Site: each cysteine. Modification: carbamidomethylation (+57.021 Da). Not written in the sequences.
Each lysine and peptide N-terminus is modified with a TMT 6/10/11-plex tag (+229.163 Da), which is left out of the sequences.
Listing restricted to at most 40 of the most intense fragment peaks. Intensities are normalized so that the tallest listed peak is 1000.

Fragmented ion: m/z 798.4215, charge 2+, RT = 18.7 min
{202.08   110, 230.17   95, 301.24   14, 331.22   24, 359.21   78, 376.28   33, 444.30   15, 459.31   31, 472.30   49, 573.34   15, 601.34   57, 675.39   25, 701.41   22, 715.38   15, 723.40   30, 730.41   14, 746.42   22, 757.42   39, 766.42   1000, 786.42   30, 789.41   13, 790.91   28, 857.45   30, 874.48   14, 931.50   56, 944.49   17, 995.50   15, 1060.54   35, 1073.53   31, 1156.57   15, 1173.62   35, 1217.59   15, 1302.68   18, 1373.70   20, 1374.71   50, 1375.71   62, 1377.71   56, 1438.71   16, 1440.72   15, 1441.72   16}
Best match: ELEGGAASEM(+15.99)K
Confidence: high
Modifications: oxidation on M10 | Formula: C61[13C]8H116N14[15N]2O24S | Precursor mass error: +0.4 ppm | Intensity explained: 77% | Cleavages seen: 9 of 10 | Source protein: 6-phosphogluconate dehydrogenase, decarboxylating (gndA, A0A411DHH8) | Location: 41-51 | Order not fixed by the main ion series: none
Fragment annotation: 230.17: intact tag; 331.22: a1; 359.21: b1; 376.28: y1; 444.30: a2; 459.31: y2-CH4SO; 472.30: b2; 573.34: a3; 601.34: b3; 675.39: y4-CH4SO; 715.38: b5; 746.42: y5-CH4SO; 766.42: parent-CH4SO²⁺; 786.42: b6; 789.41: parent-H2O²⁺; 857.45: b7; 874.48: y7-CH4SO; 931.50: y8-CH4SO; 944.49: b8; 995.50: y8; 1060.54: y9-CH4SO; 1073.53: b9; 1156.57: b10-CH4SO; 1173.62: y10-CH4SO

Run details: Taxon: Chryseobacterium sp. P567. Experimental condition: strain: WX1; material: cells; time: 24 h; medium: doxycycline degradation medium. Peptides were generated by digestion with trypsin. Acquired on Orbitrap Exploris 480 with HCD.